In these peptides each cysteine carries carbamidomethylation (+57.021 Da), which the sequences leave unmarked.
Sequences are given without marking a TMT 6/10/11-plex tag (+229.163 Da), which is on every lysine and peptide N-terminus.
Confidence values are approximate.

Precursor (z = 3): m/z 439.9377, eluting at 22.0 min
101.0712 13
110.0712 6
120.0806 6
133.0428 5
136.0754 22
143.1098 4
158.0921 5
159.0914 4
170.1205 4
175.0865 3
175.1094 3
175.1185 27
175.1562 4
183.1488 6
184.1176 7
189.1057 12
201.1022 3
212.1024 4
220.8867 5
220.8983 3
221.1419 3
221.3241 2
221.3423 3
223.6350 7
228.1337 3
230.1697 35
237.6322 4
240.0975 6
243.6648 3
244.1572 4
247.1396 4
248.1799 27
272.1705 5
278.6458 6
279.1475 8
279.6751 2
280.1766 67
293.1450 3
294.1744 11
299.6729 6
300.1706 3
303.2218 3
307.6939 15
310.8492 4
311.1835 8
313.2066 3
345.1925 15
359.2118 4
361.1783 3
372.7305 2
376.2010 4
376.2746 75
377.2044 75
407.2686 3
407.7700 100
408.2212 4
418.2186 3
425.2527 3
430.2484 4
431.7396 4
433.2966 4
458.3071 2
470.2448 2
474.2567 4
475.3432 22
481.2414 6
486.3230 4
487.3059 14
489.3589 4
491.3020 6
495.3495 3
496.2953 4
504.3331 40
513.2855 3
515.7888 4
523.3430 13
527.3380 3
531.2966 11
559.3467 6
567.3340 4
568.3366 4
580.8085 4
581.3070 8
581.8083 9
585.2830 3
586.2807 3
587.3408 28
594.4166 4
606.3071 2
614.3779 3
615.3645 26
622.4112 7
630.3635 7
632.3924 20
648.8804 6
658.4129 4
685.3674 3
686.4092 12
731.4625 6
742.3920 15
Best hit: M[Oxidation]PLVQQK
Posterior probability: 99%
Modified residues: oxidation on M1 | Molecular formula: C53[13C]8H106N12[15N]2O15S | Monoisotopic mass: 1316.7892 Da | Bond coverage: 6 of 6 | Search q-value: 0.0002 | Taxon: Oceanidesulfovibrio marinus | Order not shown by the fragments: none
Fragment assignments:
y1 376.2746
y2 504.3331
y3 632.3924
y4 731.4625
b1 377.2044
b2 474.2567
b3 587.3408
b4 686.4092
y2-H2O 486.3230
y2-NH3 487.3059
y2-NH3(2+) 244.1572
y3-H2O 614.3779
y3-NH3 615.3645
b3-CH4SO 523.3430
b4-CH4SO 622.4112
a3 559.3467
a4 658.4129
Imm-Q 101.0712
intact tag 230.1697

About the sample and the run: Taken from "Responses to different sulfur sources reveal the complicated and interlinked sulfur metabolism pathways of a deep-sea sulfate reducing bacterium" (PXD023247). Sample organism: Oceanidesulfovibrio marinus. Sample details: run type: fraction series; strain: CS1; material: cells. Digested with trypsin. Instrument: Q Exactive Plus; fragmentation: HCD.